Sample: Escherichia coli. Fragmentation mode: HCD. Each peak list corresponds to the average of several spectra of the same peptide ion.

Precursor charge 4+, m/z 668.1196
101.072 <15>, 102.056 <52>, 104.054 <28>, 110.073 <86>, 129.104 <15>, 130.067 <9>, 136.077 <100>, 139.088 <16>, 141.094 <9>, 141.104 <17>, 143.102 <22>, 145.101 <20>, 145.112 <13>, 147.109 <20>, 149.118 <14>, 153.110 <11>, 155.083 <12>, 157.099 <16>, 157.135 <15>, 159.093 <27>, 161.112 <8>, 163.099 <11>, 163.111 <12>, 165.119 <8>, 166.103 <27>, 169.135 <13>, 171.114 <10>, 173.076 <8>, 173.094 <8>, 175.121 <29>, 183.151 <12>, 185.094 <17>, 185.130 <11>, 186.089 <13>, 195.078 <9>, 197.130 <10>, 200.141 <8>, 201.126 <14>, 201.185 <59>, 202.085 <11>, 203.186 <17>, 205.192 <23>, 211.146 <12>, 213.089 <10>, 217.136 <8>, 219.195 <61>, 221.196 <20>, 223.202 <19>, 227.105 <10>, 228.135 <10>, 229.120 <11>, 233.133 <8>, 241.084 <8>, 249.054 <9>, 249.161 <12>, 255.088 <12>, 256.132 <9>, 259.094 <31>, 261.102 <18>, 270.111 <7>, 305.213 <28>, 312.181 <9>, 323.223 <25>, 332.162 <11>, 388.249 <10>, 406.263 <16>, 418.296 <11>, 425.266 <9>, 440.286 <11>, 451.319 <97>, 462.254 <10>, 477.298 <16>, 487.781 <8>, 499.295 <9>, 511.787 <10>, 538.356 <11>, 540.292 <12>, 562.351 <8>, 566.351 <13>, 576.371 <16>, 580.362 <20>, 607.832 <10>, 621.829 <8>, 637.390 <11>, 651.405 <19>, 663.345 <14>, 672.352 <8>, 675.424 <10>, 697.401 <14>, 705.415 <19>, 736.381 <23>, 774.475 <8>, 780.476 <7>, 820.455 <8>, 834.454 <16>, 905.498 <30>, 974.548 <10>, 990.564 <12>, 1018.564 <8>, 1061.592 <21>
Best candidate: [iTRAQ8plex]-TAVEEALYLSNIASEVHLIHR
Estimated confidence: 0.99
Modifications: an iTRAQ 8-plex tag on the N-terminus; Monoisotopic mass: 2668.4491 Da; Explained intensity: 28%; Bonds covered: 15 of 20; Protein: Thioredoxin reductase (trxB, P0A9P4); Species: Escherichia coli
Assigned peaks: 136.077: imm(Y); 110.073: imm(H); 102.056: imm(E); 905.498: b6; 175.121: y1; 305.213: tag ion; 1061.592: y9; 705.415: b4; 834.454: b5; 576.371: b3; 406.263: b1; 477.298: b2; 990.564: y8; 538.356: y4; 675.424: y5; 425.266: y3; 312.181: y2; 1018.564: b7; 774.475: y6